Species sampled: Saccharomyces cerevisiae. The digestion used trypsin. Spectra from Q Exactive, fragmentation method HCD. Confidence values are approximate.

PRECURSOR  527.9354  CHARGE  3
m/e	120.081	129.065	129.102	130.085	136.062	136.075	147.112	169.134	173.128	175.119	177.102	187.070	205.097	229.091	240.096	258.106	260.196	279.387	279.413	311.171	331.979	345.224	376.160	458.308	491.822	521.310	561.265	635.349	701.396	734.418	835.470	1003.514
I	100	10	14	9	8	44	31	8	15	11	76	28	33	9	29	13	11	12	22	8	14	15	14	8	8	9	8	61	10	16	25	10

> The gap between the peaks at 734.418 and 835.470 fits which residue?
Peak-to-peak difference 101.052; matches threonine (T), residue mass 101.048.

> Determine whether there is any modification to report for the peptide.
No reportable modification.

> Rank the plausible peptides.
GFEQVGETVNNFIK
Certainty: confident

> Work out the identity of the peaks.
120.081 -> immonium F | 129.102 -> y1-H2O | 130.085 -> y1-NH3 | 147.112 -> y1 | 177.102 -> a2 | 187.070 -> internal GE | 205.097 -> b2 | 229.091 -> internal NN | 240.096 -> internal EQ-H2O | 258.106 -> internal EQ | 260.196 -> y2 | 376.160 -> internal NNF | 521.310 -> y4 | 561.265 -> b5 | 635.349 -> y5 | 734.418 -> y6 | 835.470 -> y7 | 1003.514 -> y9-H2O